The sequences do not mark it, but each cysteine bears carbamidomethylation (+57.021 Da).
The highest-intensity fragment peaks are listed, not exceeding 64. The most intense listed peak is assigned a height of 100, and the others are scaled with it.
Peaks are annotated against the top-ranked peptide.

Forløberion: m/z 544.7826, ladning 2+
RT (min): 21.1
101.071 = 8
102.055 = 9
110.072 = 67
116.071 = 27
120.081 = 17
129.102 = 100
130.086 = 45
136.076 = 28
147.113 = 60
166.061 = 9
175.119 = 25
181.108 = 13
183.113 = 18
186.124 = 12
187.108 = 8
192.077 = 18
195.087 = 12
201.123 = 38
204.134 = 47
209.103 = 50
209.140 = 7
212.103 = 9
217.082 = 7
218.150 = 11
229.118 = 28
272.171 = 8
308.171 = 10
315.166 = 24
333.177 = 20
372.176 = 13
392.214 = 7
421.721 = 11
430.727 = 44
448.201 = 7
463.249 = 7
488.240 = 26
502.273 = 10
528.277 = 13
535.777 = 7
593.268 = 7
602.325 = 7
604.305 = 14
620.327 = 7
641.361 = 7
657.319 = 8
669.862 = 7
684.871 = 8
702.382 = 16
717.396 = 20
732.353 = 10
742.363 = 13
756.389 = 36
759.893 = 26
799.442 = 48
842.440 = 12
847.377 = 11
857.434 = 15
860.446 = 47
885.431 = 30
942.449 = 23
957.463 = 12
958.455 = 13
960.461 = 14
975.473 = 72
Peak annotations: [(147.113, "y1"), (204.134, "y2"), (333.177, "y3"), (448.201, "y4"), (604.305, "y5"), (860.446, "y7"), (430.727, "y7++"), (975.473, "y8"), (488.240, "y8++"), (229.118, "b2"), (372.176, "b3"), (641.361, "b5"), (756.389, "b6"), (885.431, "b7"), (942.449, "b8"), (129.102, "y1-H2O"), (130.086, "y1-NH3"), (186.124, "y2-H2O"), (187.108, "y2-NH3"), (315.166, "y3-H2O"), (842.440, "y7-H2O"), (421.721, "y7-H2O++"), (957.463, "y8-H2O"), (958.455, "y8-NH3"), (201.123, "a2"), (857.434, "a7"), (535.777, "precursor-H2O++"), (528.277, "internal-DE(me)LR"), (102.055, "Imm-E")]
Assignment: LDE(me)LRDEGK - 90%
PTMs: methylation on E3
Theoretical neutral mass: 1087.5510 Da
Matched intensity: 58%
Cleavages seen: 8 of 8
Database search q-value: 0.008
Taxon: Homo sapiens
Order not shown by the fragments: none

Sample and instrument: The study's record names Homo sapiens and Mycobacterium tuberculosis H37Rv. Sample details: material: exhaled breath condensate; extract: total protein, trypsin digest. Enzyme: trypsin. Spectra from Q Exactive HF-X.